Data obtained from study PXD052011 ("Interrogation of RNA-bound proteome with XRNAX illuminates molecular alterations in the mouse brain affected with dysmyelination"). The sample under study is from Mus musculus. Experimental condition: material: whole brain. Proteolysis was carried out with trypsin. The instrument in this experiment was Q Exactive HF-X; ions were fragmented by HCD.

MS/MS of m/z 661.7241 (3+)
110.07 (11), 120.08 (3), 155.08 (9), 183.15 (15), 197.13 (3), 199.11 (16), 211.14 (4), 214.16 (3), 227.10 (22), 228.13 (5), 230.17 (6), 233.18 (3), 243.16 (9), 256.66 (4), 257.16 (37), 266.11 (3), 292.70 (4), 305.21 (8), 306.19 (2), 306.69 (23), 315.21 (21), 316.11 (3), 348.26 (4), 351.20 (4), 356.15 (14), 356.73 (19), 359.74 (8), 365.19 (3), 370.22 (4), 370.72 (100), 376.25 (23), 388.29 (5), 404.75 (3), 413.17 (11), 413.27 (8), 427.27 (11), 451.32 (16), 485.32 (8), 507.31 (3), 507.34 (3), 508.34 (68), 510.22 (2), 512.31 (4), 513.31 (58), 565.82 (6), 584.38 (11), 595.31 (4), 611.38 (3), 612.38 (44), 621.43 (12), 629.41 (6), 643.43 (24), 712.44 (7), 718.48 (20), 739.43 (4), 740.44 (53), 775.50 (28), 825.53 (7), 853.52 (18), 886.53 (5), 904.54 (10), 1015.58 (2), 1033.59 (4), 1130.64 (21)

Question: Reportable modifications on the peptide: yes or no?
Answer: Yes, as follows: a TMTpro tag on the N-terminus and a TMTpro tag on K13.

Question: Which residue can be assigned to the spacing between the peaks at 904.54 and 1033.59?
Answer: Spacing 129.05 -> glutamate (E), residue mass 129.04.

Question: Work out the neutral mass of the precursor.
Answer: Neutral mass: 1982.150 Da; formula: (m/z − 1.00728) × 3.

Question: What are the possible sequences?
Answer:
1) [+304.2071]-AHVQIPEEGPIGK[+304.2071] (confidence 99%)

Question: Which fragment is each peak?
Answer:
* 110.07 = immonium H
* 155.08 = int. GP
* 183.15 = int. IP-CO
* 199.11 = int. PE-CO
* 211.14 = int. IP
* 227.10 = int. PE
* 228.13 = int. VQ
* 257.16 = b(2) 2+
* 305.21 = tag ion
* 306.69 = b(3) 2+
* 316.11 = int. EEG
* 348.26 = a(1)
* 356.15 = int. PEE
* 359.74 = y(4) 2+
* 365.19 = int. HVQ
* 370.72 = b(4) 2+
* 376.25 = b(1)
* 413.17 = int. PEEG
* 427.27 = b(5) 2+
* 451.32 = y(1)
* 485.32 = a(2)
* 508.34 = y(2)
* 510.22 = int. PEEGP
* 513.31 = b(2)
* 565.82 = y(8) 2+
* 584.38 = a(3)
* 612.38 = b(3)
* 621.43 = y(3)
* 712.44 = a(4)
* 718.48 = y(4)
* 740.44 = b(4)
* 775.50 = y(5)
* 825.53 = a(5)
* 853.52 = b(5)
* 886.53 = y(6)-H2O
* 904.54 = y(6)
* 1015.58 = y(7)-H2O
* 1033.59 = y(7)
* 1130.64 = y(8)

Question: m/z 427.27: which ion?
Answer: The peak at m/z 427.27 belongs to b(5) 2+, i.e. the first 5 residues (AHVQI), charge 2+.

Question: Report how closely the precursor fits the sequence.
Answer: m/z (calc) = 661.7221; error = +3.0 ppm.